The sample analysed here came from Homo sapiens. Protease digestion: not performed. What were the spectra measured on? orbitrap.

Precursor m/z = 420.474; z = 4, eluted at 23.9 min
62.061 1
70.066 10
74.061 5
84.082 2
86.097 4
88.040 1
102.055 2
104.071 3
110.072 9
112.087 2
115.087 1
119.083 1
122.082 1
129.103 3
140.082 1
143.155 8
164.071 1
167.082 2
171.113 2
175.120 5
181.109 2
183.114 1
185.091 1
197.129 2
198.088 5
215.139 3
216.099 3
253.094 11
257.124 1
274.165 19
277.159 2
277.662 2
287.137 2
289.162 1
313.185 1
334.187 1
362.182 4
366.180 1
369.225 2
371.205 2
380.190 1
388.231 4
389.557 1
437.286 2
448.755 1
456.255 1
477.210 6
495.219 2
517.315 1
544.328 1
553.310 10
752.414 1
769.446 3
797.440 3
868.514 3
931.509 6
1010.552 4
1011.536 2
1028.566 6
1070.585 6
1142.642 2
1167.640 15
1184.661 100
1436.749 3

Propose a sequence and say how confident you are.
  EIHDPRSGRSGVVNR | 0.99

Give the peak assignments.
70.066 immonium P | 86.097 immonium L/I | 88.040 immonium D | 102.055 a1 | 110.072 immonium H | 112.087 immonium R-NH3 | 175.120 y1 | 215.139 a2 | 253.094 internal HD | 289.162 y2 | 313.185 internal VVN | 362.182 b3-H2O | 366.180 b6-NH3++ | 371.205 y3-NH3 | 380.190 b3 | 388.231 y3 | 477.210 b4-H2O | 495.219 b4 | 769.446 y7-H2O | 931.509 y9 | 1070.585 y10-NH3 | 1167.640 y11-NH3 | 1184.661 y11 | 1436.749 y13

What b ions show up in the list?
b3 and b4.

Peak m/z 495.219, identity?
Ion b4 is the peak at m/z 495.219: the first 4 residues (EIHD), charge 1+.

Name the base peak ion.
Peak m/z 1184.661 -> y11: the last 11 residues (PRSGRSGVVNR), charge 1+.

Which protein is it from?
Tight junction protein 1 (TJP1, Q07157), residues 135 to 149.